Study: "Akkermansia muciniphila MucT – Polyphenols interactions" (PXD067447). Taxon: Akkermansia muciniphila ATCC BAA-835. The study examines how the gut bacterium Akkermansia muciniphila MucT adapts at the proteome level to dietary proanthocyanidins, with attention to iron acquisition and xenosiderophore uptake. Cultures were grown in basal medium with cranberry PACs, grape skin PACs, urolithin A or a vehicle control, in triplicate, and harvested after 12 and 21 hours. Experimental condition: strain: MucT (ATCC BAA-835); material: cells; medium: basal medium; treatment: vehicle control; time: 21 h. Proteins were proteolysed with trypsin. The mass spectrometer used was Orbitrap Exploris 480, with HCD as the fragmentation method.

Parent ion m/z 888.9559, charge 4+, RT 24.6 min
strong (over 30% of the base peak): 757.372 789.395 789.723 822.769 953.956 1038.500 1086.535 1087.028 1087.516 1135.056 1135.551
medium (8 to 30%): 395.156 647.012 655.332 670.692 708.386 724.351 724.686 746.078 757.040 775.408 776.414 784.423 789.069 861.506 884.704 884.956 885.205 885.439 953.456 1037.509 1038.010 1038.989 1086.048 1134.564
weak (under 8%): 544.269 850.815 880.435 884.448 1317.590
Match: LRERVPSGMHARPSVHQALLDDPELDEEISR
Probability correct: 60%
Precursor neutral mass: 3551.794 Da
Fragment matches:
m/z 1087.516: y9
m/z 544.269: y9 2+
m/z 1317.590: y11
m/z 789.395: y28 4+
m/z 647.012: b17 3+
m/z 670.692: b18 3+
m/z 708.386: b19 3+
m/z 746.078: b20 3+
m/z 784.423: b21 3+
m/z 822.769: b22 3+
m/z 884.448: p-H2O 4+
m/z 884.704: p-NH3 4+
m/z 884.956: p-NH3 4+ isotope
m/z 885.205: p-NH3 4+ 2nd isotope